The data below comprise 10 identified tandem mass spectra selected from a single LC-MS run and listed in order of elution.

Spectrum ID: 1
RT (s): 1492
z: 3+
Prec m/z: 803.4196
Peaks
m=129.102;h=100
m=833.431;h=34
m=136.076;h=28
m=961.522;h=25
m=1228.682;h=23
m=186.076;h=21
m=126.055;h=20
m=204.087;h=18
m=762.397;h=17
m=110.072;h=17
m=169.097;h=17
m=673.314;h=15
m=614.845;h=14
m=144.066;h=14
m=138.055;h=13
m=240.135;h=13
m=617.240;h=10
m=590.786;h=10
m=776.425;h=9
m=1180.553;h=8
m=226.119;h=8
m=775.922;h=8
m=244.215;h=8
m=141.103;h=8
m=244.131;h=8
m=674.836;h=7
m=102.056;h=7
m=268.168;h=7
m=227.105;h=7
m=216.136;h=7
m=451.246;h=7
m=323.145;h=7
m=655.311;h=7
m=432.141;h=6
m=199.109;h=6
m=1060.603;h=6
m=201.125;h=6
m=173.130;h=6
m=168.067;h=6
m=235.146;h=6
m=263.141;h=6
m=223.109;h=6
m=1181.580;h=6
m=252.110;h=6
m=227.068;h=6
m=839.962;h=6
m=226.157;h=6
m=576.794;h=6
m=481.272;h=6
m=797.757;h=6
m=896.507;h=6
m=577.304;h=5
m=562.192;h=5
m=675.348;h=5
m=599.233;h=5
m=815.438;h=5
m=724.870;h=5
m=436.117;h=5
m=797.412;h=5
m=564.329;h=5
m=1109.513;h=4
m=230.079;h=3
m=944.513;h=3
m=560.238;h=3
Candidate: [Acetyl]-SDDKELKGGHAPAVKAGGMRITQ
Match confidence: highly likely, 90%
Order not fixed by the main ion series: S1-E5, G8-H10, P12-A13, G17-Q23
Labelled peaks:
* 762.397 = y7
* 833.431 = y8
* 961.522 = y9
* 481.272 = y9 2+
* 1060.603 = y10
* 1228.682 = y12
* 614.845 = y12 2+
* 775.922 = y16 2+
* 839.962 = y17 2+
* 896.507 = y18 2+
* 617.240 = b5
* 1109.513 = b10
* 1180.553 = b11
* 590.786 = b11 2+
* 674.836 = b13 2+
* 944.513 = y9-NH3
* 227.068 = b2-H2O
* 599.233 = b5-H2O
* 102.056 = a1
* 797.412 = prec-H2O 3+
* 797.757 = prec-NH3 3+
* 240.135 = internal APA
* 252.110 = internal GGH
* 268.168 = internal PAV
* 323.145 = internal GGHA
* 110.072 = H immonium
* 776.425 = y16 2+ 13C

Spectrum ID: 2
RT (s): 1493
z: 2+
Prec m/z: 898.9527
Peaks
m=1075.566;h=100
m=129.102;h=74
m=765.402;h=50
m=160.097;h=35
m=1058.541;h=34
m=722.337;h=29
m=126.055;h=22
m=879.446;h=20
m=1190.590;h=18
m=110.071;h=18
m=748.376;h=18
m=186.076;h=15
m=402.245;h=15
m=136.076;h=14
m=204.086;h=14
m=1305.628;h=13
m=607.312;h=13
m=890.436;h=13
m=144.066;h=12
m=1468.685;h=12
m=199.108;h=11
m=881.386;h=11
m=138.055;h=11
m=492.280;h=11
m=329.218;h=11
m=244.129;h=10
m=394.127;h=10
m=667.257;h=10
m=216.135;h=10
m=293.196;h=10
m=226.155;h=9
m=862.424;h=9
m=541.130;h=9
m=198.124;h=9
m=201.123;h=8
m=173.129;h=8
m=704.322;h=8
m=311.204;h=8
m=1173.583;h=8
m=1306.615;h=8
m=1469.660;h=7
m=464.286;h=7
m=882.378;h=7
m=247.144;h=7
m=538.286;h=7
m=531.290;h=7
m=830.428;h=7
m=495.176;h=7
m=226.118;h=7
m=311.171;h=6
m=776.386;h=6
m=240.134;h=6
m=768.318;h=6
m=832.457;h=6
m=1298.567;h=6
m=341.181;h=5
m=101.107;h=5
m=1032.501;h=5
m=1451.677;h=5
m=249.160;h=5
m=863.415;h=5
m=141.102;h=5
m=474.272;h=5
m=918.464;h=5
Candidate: KSIYDDPVNPHERIN
Match confidence: almost certain, 99%
Order not fixed by the main ion series: K1-S2, P7-V8, P10-H11, I14-N15
Labelled peaks:
* 402.245 = y3
* 531.290 = y4
* 765.402 = y6
* 879.446 = y7
* 1075.566 = y9
* 538.286 = y9 2+
* 1190.590 = y10
* 1305.628 = y11
* 1468.685 = y12
* 216.135 = b2
* 329.218 = b3
* 492.280 = b4
* 607.312 = b5
* 722.337 = b6
* 918.464 = b8
* 1032.501 = b9
* 776.386 = b13 2+
* 748.376 = y6-NH3
* 862.424 = y7-NH3
* 1058.541 = y9-NH3
* 1173.583 = y10-NH3
* 1451.677 = y12-NH3
* 198.124 = b2-H2O
* 199.108 = b2-NH3
* 311.204 = b3-H2O
* 474.272 = b4-H2O
* 704.322 = b6-H2O
* 101.107 = a1
* 464.286 = a4
* 890.436 = prec-NH3 2+
* 173.129 = internal SI-CO
* 201.123 = internal SI
* 311.171 = internal PVN
* 394.127 = internal YDD
* 110.071 = H immonium
* 136.076 = Y immonium

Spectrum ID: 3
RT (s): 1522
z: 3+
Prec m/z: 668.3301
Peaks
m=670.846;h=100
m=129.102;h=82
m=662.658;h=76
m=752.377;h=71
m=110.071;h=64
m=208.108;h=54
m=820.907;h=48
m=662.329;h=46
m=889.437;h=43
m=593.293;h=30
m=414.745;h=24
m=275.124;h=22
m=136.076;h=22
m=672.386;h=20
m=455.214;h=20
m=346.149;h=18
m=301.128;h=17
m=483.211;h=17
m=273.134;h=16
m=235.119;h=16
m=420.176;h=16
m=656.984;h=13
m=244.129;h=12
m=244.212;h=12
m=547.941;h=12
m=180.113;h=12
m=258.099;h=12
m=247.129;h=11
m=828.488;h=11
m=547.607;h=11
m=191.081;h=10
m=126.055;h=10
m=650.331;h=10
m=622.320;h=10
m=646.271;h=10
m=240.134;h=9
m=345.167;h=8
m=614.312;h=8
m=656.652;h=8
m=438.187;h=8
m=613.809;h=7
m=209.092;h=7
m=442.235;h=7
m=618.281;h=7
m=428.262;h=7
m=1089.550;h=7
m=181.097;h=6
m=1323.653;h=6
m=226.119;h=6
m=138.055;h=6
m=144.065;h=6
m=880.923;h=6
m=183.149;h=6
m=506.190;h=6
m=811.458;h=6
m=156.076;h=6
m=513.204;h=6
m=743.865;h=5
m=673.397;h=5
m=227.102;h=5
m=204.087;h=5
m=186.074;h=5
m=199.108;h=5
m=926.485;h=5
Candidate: QPHHYPHYDRPFPRVG
Match confidence: almost certain, 99%
Order not fixed by the main ion series: Q1-P2, H7-D9, P11-F12, P13-G16
Labelled peaks:
* 428.262 = y4
* 672.386 = y6
* 828.488 = y7
* 414.745 = y7 2+
* 622.320 = y10 2+
* 670.846 = y11 2+
* 752.377 = y12 2+
* 820.907 = y13 2+
* 547.607 = y13 3+
* 889.437 = y14 2+
* 593.293 = y14 3+
* 226.119 = b2
* 811.458 = y7-NH3
* 926.485 = y8-NH3
* 1089.550 = y9-NH3
* 613.809 = y10-NH3 2+
* 1323.653 = y11-NH3
* 743.865 = y12-NH3 2+
* 880.923 = y14-NH3 2+
* 208.108 = b2-H2O
* 209.092 = b2-NH3
* 345.167 = b3-H2O
* 346.149 = b3-NH3
* 483.211 = b4-NH3
* 646.271 = b5-NH3
* 662.329 = prec-H2O 3+
* 662.658 = prec-NH3 3+
* 235.119 = internal PH
* 247.129 = internal HH-CO
* 273.134 = internal HY-CO
* 275.124 = internal HH
* 301.128 = internal HY
* 438.187 = internal HHY
* 110.071 = H immonium
* 136.076 = Y immonium
* 547.941 = y13 3+ 13C
* 614.312 = y10-NH3 2+ 13C

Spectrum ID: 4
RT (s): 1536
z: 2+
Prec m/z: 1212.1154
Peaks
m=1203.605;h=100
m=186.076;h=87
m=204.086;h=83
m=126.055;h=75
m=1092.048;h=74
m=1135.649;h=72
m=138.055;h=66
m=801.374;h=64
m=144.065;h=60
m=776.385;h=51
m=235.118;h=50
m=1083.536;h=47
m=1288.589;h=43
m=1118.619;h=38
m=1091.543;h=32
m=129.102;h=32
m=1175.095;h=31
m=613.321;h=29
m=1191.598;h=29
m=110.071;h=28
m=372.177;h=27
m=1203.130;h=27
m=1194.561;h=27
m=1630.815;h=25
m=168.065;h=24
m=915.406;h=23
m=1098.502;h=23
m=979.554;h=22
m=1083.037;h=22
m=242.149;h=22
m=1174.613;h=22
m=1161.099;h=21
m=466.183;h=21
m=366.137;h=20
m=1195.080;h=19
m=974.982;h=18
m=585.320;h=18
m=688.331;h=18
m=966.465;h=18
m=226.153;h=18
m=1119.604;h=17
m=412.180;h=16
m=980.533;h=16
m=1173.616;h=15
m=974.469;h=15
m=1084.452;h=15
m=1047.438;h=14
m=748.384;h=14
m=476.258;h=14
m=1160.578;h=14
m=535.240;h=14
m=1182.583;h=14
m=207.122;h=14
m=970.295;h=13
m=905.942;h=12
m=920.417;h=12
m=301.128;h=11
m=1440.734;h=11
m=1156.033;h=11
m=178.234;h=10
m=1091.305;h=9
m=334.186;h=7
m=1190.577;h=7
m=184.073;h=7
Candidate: IQPHHYPHYDRPFPRVGIHG
Match confidence: highly likely, 90%
Order not fixed by the main ion series: I1-Q2, P3-H4, P7-D10, P12-H19
Labelled peaks:
* 979.554 = y9
* 1135.649 = y10
* 1091.543 = y18 2+
* 242.149 = b2
* 476.258 = b4
* 613.321 = b5
* 776.385 = b6
* 1288.589 = b10
* 1174.613 = b19 2+
* 1118.619 = y10-NH3
* 1630.815 = y14-NH3
* 1083.037 = y18-NH3 2+
* 1203.130 = prec-H2O 2+
* 1203.605 = prec-NH3 2+
* 372.177 = internal PHH
* 535.240 = internal PHHY
* 110.071 = H immonium
* 1083.536 = y18-NH3 2+ 13C
* 1092.048 = y18 2+ 13C

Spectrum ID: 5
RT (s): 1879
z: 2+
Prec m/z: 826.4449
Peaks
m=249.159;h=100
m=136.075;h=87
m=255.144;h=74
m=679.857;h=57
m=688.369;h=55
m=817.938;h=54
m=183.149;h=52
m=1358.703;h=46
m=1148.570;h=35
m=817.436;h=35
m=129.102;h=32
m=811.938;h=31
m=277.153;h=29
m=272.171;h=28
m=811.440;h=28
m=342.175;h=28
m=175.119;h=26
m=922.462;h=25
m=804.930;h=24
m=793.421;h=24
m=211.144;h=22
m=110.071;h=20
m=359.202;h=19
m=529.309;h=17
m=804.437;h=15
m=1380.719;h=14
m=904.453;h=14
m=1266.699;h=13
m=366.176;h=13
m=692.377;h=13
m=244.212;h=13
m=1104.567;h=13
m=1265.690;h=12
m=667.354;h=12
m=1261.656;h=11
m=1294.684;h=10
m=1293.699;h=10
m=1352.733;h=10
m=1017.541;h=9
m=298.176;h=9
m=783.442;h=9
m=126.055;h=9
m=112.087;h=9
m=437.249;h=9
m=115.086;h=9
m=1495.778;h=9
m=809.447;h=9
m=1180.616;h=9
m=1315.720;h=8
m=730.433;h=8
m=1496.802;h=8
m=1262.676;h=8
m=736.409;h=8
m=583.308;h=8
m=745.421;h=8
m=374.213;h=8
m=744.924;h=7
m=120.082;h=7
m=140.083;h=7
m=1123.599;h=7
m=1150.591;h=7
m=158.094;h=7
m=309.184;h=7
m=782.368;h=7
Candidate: YLPISRETYGISPR
Match confidence: almost certain, 99%
Order not fixed by the main ion series: S5-R6
Labelled peaks:
* 175.119 = y1
* 272.171 = y2
* 359.202 = y3
* 529.309 = y5
* 692.377 = y6
* 793.421 = y7
* 922.462 = y8
* 583.308 = y10 2+
* 688.369 = y12 2+
* 744.924 = y13 2+
* 277.153 = b2
* 374.213 = b3
* 730.433 = b6
* 1123.599 = b9
* 1180.616 = b10
* 1293.699 = b11
* 1380.719 = b12
* 158.094 = y1-NH3
* 255.144 = y2-NH3
* 342.175 = y3-NH3
* 904.453 = y8-H2O
* 1148.570 = y10-NH3
* 1261.656 = y11-NH3
* 1358.703 = y12-NH3
* 679.857 = y12-NH3 2+
* 736.409 = y13-NH3 2+
* 249.159 = a2
* 1265.690 = a11
* 1352.733 = a12
* 817.436 = prec-H2O 2+
* 817.938 = prec-NH3 2+
* 183.149 = internal LP-CO
* 211.144 = internal LP
* 298.176 = internal PIS
* 112.087 = R-NH3 immonium
* 136.075 = Y immonium
* 745.421 = y13 2+ 13C
* 1266.699 = a11 13C

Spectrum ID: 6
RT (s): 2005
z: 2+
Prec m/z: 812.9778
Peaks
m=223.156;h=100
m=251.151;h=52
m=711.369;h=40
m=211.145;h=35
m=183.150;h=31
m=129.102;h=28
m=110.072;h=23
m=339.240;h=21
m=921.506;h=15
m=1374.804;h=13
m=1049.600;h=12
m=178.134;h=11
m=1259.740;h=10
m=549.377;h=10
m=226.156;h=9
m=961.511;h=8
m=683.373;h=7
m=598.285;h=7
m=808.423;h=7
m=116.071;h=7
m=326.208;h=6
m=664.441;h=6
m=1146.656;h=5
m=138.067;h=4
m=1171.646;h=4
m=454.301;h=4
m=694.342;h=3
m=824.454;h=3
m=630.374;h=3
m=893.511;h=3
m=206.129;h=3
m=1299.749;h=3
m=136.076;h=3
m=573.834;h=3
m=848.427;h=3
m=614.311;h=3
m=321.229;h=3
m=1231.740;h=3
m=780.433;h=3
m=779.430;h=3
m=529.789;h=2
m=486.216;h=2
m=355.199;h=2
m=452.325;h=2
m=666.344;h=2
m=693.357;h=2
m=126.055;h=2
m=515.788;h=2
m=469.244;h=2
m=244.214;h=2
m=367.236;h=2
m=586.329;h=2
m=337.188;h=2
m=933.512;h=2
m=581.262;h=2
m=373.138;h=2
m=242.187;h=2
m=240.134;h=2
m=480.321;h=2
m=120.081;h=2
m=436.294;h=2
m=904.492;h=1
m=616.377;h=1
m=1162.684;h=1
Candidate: HIPKENELPIKPIP
Match confidence: almost certain, 99%
Order not fixed by the main ion series: H1-I2, P3-E7, P12-I13
Labelled peaks:
* 116.071 = y1
* 326.208 = y3
* 454.301 = y4
* 664.441 = y6
* 1374.804 = y12
* 251.151 = b2
* 848.427 = b7
* 961.511 = b8
* 529.789 = b9 2+
* 1171.646 = b10
* 586.329 = b10 2+
* 1299.749 = b11
* 211.145 = y2-H2O
* 436.294 = y4-H2O
* 1259.740 = y11-H2O
* 630.374 = y11-H2O 2+
* 223.156 = a2
* 933.512 = a8
* 226.156 = internal PK
* 242.187 = internal IK
* 337.188 = internal PKE-H2O
* 339.240 = internal IPK
* 355.199 = internal PKE
* 373.138 = internal ENE
* 452.325 = internal LPIK
* 469.244 = internal PKEN
* 549.377 = internal PIKPI
* 598.285 = internal PKENE
* 711.369 = internal PKENEL
* 110.072 = H immonium

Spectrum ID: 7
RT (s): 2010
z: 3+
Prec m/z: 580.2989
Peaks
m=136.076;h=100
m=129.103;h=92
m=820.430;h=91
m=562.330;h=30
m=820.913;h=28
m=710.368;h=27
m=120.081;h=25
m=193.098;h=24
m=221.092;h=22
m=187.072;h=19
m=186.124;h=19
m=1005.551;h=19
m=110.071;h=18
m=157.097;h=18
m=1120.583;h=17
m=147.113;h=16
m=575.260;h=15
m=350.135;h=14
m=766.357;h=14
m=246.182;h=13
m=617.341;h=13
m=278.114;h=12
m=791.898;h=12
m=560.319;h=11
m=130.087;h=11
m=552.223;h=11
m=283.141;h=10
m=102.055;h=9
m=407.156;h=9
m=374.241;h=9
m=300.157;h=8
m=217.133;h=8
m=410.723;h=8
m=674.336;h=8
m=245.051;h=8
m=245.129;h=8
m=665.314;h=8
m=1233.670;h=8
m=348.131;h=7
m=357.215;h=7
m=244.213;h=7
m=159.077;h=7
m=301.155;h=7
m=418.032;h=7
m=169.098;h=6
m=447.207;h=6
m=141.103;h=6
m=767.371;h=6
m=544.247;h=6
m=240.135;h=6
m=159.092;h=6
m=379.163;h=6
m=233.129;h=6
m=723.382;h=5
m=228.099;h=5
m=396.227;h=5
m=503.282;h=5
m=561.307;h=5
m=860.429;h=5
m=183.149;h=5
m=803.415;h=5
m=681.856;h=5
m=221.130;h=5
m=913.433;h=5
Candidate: VGYGELDGKPYWQVK
Match confidence: almost certain, 99%
Order not fixed by the main ion series: V1-G2, G8-K9
Labelled peaks:
* 147.113 = y1
* 246.182 = y2
* 374.241 = y3
* 560.319 = y4
* 723.382 = y5
* 820.430 = y6
* 410.723 = y6 2+
* 1005.551 = y8
* 503.282 = y8 2+
* 1120.583 = y9
* 1233.670 = y10
* 617.341 = y10 2+
* 681.856 = y11 2+
* 710.368 = y12 2+
* 791.898 = y13 2+
* 157.097 = b2
* 130.087 = y1-NH3
* 357.215 = y3-NH3
* 803.415 = y6-NH3
* 129.103 = a2
* 159.077 = internal GE-CO
* 186.124 = internal GK
* 187.072 = internal GE
* 193.098 = internal GY-CO
* 221.092 = internal GY
* 278.114 = internal GYG
* 300.157 = internal GEL
* 350.135 = internal YGE
* 407.156 = internal GYGE
* 447.207 = internal PYW
* 575.260 = internal PYWQ
* 674.336 = internal PYWQV
* 102.055 = E immonium
* 136.076 = Y immonium
* 159.092 = W immonium

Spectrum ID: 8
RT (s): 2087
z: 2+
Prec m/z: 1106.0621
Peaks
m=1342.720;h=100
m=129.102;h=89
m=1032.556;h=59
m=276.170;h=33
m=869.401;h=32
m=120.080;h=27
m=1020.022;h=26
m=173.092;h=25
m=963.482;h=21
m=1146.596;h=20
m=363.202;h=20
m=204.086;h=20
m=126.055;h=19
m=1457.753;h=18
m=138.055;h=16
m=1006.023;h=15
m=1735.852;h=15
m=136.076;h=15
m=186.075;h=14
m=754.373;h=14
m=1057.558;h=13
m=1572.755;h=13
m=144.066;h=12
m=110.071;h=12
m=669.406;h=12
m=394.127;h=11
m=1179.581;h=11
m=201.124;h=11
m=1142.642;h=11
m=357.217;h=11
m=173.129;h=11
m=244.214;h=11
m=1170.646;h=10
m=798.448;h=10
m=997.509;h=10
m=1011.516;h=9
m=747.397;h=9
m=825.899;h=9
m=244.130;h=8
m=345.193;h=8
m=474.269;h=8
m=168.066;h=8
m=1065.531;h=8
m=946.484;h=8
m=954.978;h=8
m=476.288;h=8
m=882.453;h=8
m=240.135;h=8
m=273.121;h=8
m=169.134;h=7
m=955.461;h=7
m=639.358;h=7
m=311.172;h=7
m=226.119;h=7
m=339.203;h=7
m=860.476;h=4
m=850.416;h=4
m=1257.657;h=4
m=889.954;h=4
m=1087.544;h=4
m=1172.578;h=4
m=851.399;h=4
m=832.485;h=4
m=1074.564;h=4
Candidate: FKSIYDDPVNPHERINIPG
Match confidence: almost certain, 99%
Order not fixed by the main ion series: F1-K2, P8-V9, P11-H12, R14-N16, P18-G19
Labelled peaks:
* 173.092 = y2
* 669.406 = y6
* 798.448 = y7
* 1032.556 = y9
* 1146.596 = y10
* 1342.720 = y12
* 1457.753 = y13
* 1572.755 = y14
* 1735.852 = y15
* 276.170 = b2
* 363.202 = b3
* 476.288 = b4
* 639.358 = b5
* 754.373 = b6
* 869.401 = b7
* 1065.531 = b9
* 1179.581 = b10
* 963.482 = b16 2+
* 1020.022 = b17 2+
* 345.193 = b3-H2O
* 851.399 = b7-H2O
* 954.978 = b16-NH3 2+
* 1011.516 = b17-NH3 2+
* 173.129 = internal SI-CO
* 201.124 = internal SI
* 311.172 = internal PVN
* 394.127 = internal YDD
* 110.071 = H immonium
* 120.080 = F immonium
* 136.076 = Y immonium

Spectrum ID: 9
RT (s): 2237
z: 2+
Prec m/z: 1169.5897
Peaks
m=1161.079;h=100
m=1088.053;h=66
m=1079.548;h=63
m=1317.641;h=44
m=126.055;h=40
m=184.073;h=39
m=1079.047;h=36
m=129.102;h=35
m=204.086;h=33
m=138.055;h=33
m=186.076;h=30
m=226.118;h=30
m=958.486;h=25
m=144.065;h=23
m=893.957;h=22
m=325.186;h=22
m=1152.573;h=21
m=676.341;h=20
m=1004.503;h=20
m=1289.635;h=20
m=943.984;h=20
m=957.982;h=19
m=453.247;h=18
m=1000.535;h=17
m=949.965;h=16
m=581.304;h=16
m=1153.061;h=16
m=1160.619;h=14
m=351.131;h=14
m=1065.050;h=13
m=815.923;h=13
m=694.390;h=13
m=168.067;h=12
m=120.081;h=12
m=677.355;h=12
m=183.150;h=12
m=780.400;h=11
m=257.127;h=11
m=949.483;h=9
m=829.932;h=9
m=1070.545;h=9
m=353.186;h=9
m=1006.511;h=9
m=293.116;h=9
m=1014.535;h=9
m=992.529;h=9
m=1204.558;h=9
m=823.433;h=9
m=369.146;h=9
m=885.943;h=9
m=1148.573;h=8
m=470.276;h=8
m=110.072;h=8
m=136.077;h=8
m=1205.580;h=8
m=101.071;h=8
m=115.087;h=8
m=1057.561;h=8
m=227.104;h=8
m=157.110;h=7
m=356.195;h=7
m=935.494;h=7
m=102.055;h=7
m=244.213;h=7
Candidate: RYNLERMSNGLPQVQQIEY
Match confidence: highly likely, 90%
Order not fixed by the main ion series: R1-E5, R6-L11, P12-Q13
Labelled peaks:
* 1004.503 = y8
* 676.341 = b5
* 780.400 = b13 2+
* 829.932 = b14 2+
* 893.957 = b15 2+
* 957.982 = b16 2+
* 1014.535 = b17 2+
* 1079.047 = b18 2+
* 293.116 = y2-H2O
* 943.984 = y16-H2O 2+
* 1204.558 = b10-NH3
* 1317.641 = b11-NH3
* 949.483 = b16-NH3 2+
* 1070.545 = b18-NH3 2+
* 1161.079 = prec-NH3 2+
* 325.186 = internal PQV
* 356.195 = internal QVQ
* 453.247 = internal PQVQ
* 581.304 = internal PQVQQ
* 694.390 = internal PQVQQI
* 101.071 = Q immonium
* 102.055 = E immonium
* 136.077 = Y immonium
* 958.486 = b16 2+ 13C
* 1079.548 = b18 2+ 13C

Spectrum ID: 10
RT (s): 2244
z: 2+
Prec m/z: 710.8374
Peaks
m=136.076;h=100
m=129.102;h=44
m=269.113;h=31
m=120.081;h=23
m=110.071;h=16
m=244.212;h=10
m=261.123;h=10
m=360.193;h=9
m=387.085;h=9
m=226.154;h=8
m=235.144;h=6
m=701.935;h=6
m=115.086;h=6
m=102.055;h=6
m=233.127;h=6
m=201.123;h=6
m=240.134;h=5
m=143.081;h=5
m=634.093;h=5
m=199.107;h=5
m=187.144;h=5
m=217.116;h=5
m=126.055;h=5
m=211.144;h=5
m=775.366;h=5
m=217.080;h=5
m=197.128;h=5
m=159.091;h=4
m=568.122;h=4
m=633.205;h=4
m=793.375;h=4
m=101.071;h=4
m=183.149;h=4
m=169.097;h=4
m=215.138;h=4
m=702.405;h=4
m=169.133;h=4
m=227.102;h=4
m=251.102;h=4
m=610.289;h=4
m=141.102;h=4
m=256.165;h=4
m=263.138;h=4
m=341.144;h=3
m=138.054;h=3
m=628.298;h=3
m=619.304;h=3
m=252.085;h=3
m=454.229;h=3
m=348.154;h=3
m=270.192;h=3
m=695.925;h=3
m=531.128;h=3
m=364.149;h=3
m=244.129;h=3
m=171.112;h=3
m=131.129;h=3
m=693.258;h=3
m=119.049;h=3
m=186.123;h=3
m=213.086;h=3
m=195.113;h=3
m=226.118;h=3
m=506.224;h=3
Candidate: AAISEFSSPYVYS
Match confidence: highly likely, 90%
Order not fixed by the main ion series: S4-F6, P9-V11, Y12-S13
Labelled peaks:
* 269.113 = y2
* 628.298 = y5
* 143.081 = b2
* 256.165 = b3
* 619.304 = b6
* 793.375 = b8
* 251.102 = y2-H2O
* 610.289 = y5-H2O
* 454.229 = b5-H2O
* 775.366 = b8-H2O
* 115.086 = a2
* 201.123 = internal IS
* 217.080 = internal SE
* 233.127 = internal PY-CO
* 235.144 = internal YV-CO
* 261.123 = internal PY
* 263.138 = internal YV
* 348.154 = internal SPY
* 360.193 = internal PYV
* 364.149 = internal SEF
* 102.055 = E immonium
* 120.081 = F immonium
* 136.076 = Y immonium

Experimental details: In terms of species, the sample is from Diaphorina citri. The study develops methods to extract endogenous peptides from the Asian citrus psyllid, the insect vector of the bacteria causing Huanglongbing, and describes its native peptidome with a focus on candidate neuropeptides. Phenol, chloroform/methanol and TCA/acetone extraction methods were compared. Data were acquired on peptides that had not been treated with a protease. Measured on Orbitrap Fusion Lumos.